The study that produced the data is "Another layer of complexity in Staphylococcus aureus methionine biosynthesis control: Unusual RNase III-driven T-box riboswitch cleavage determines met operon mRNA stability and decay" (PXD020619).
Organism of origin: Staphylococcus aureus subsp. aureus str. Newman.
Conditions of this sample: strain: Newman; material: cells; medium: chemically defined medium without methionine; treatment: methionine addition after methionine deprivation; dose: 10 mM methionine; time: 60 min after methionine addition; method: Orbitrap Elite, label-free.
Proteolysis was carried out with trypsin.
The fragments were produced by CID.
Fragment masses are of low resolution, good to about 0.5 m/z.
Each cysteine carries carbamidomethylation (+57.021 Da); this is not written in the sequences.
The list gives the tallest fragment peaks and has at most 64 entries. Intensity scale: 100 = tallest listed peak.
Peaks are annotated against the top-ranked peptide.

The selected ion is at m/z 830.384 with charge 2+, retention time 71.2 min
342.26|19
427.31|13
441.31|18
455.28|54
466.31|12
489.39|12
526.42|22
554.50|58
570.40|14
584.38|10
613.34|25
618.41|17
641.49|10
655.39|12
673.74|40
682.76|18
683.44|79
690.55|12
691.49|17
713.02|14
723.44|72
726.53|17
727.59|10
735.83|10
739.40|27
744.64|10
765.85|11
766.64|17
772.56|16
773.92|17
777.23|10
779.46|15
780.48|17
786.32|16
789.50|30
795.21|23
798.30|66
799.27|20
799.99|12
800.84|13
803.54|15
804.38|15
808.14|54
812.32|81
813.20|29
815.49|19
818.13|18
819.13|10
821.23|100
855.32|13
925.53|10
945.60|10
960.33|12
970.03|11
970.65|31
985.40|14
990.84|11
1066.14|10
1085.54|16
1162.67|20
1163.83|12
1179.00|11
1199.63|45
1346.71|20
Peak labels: y_4 466.31, y_5 613.34, y_11 2+ 673.74, b_6 690.55, y_12 2+ 723.44, y_6 726.53, y_6 M+1 727.59, y_13 2+ 773.92, p-H2O 2+ 821.23, y_8 970.65, y_9 1085.54, y_10 1199.63, y_11 1346.71
Possible identities: {"LTVM[+15.9949]NDDEIM[+15.9949]TFAK": "high"}
Explained intensity: 28%
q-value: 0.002
Taxon: Staphylococcus aureus